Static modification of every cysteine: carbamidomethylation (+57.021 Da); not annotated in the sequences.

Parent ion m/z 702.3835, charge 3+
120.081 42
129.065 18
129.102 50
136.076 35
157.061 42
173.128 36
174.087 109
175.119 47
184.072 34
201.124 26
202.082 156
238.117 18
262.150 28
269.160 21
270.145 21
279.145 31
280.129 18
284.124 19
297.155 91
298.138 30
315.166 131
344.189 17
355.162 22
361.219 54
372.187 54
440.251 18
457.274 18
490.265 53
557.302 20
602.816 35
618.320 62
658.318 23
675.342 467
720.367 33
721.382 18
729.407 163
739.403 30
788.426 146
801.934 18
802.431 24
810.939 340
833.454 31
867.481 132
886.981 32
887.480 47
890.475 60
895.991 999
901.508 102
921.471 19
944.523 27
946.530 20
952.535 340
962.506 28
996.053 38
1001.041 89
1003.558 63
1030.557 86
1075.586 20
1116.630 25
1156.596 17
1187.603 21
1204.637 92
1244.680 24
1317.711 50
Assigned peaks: 175.12 (y1) | 262.15 (y2) | 361.22 (y3) | 490.27 (y4) | 618.32 (y5) | 675.34 (y6) | 788.43 (y7) | 901.51 (y8) | 1030.56 (y9) | 1244.68 (y11) | 729.41 (y13(2+)) | 810.94 (y14(2+)) | 867.48 (y15(2+)) | 895.99 (y16(2+)) | 952.54 (y17(2+)) | 996.05 (y18(2+)) | 202.08 (b2) | 315.17 (b3) | 372.19 (b4) | 962.51 (b9) | 1075.59 (b10) | 1204.64 (b11) | 602.82 (b11(2+)) | 1317.71 (b12) | 344.19 (y3-NH3) | 658.32 (y6-NH3) | 801.93 (y14-H2O(2+)) | 802.43 (y14-NH3(2+)) | 886.98 (y16-H2O(2+)) | 887.48 (y16-NH3(2+)) | 184.07 (b2-H2O) | 297.16 (b3-H2O) | 298.14 (b3-NH3) | 355.16 (b4-NH3) | 1187.60 (b11-NH3) | 174.09 (a2) | 173.13 (internal SL-CO) | 201.12 (internal SL) | 136.08 (imm(Y))
Interpretation: NSLGLYGRTIELLGQEVSR
Conf.: 99%
Other contenders: -
Chemical formula: C91H153N27O30
Monoisotopic mass: 2104.1277 Da
Precursor error: +0.5 ppm
Share of listed intensity explained: 85%
Neutral mass: 2104.129 Da

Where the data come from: Recorded for this sample: run type: standard. How were the ions fragmented? By HCD. No biological sample was used; the peptides were synthesised.